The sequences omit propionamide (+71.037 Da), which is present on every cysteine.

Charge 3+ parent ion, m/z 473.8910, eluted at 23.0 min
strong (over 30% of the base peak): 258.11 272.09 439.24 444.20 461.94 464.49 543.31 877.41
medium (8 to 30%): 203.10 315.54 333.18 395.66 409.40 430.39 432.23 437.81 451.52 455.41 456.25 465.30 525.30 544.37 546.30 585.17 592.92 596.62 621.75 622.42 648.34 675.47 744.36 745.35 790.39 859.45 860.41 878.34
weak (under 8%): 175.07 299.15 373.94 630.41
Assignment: VENTVSDENVDAK
P(correct): 99%
Mods: none
Monoisotopic mass: 1418.6525 Da
Intensity explained: 55%
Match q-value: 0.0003
Protein: Trigger factor (tig, Q180E9)
Species: Clostridioides difficile
Observed mass: 1418.651 Da
Residues the ladder does not order: V1-E2, N3-T4, D11-K13
Annotated peaks:
315.54: b6++
333.18: y3
395.66: y7++
430.39: y8-H2O++
432.23: y4
437.81: b8++
439.24: y8++
444.20: b4
525.30: b5-H2O
543.31: b5
546.30: y5
592.92: b11-H2O++
596.62: y11++
630.41: b6
675.47: y6
790.39: y7
860.41: y8-NH3
877.41: y8
878.34: y8 isotope

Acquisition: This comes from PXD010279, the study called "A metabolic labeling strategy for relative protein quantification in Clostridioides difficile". Organism of origin: Clostridioides difficile 630. Recorded for this sample: strain: 630Δerm; material: cells; extract: cytosolic protein fraction; medium: brain heart infusion (BHI) complex medium; time: late exponential phase; internal standard: 15N-labelled cells grown on 15N-CDCM. The peptides come from proteins digested with trypsin. Note that the data were acquired on LTQ Orbitrap Velos with CID fragmentation. Expect fragment mass errors of up to 0.5 m/z.